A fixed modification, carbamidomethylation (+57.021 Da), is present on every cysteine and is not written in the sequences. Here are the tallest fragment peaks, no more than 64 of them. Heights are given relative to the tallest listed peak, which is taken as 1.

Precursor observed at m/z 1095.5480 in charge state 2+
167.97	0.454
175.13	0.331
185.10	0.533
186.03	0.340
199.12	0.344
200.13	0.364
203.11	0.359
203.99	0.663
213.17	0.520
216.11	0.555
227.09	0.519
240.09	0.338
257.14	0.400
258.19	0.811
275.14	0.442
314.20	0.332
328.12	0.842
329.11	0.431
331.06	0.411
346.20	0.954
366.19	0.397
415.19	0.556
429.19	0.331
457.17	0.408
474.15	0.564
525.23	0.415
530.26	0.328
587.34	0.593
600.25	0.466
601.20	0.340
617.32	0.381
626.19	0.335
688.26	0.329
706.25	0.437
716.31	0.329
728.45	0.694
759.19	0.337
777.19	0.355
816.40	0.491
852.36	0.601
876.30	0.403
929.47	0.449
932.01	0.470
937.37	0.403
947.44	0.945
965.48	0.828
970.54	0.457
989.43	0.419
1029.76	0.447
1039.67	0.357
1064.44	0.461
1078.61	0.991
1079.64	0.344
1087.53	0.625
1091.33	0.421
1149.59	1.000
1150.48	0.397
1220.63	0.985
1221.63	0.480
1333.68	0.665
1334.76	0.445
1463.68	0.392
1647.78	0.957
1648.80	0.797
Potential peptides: {"VLDSKGQELAAMACELQAQK": "99%"}
Molecular formula: C91H156N26O32S2
Calculated mass: 2189.0820 Da
Precursor mass error: -0.3 ppm
Explained intensity: 51%
Backbone bonds with an ion: 17 of 19
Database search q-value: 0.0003
Protein: Periplakin (PPL, O60437)
Location: 647-666
Protein's organism: Homo sapiens
Residues the ladder does not order: V1-L2, Q19-K20
Identified fragments: 185.10 a2 | 213.17 b2 | 257.14 y2-H2O | 275.14 y2 | 328.12 b3 | 346.20 y3 | 415.19 b4 | 474.15 y4 | 587.34 y5 | 600.25 b6 | 716.31 y6 | 728.45 b7 | 876.30 y7 | 932.01 y17++ | 947.44 y8 | 970.54 b9 | 989.43 y18++ | 1078.61 y9 | 1079.64 y9 M+1 | 1149.59 y10 | 1150.48 y10 M+1 | 1220.63 y11 | 1221.63 y11 M+1 | 1333.68 y12 | 1334.76 y12 M+1 | 1647.78 y15 | 1648.80 y15 M+1

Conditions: In terms of species, the sample is from Homo sapiens. Sample details: material: cervical cytology cells (ThinPrep liquid-based sample); method: Orbitrap Fusion Lumos, DDA. Proteolytic enzyme: trypsin. Fragments were measured at unit resolution, so match them within 0.5 m/z.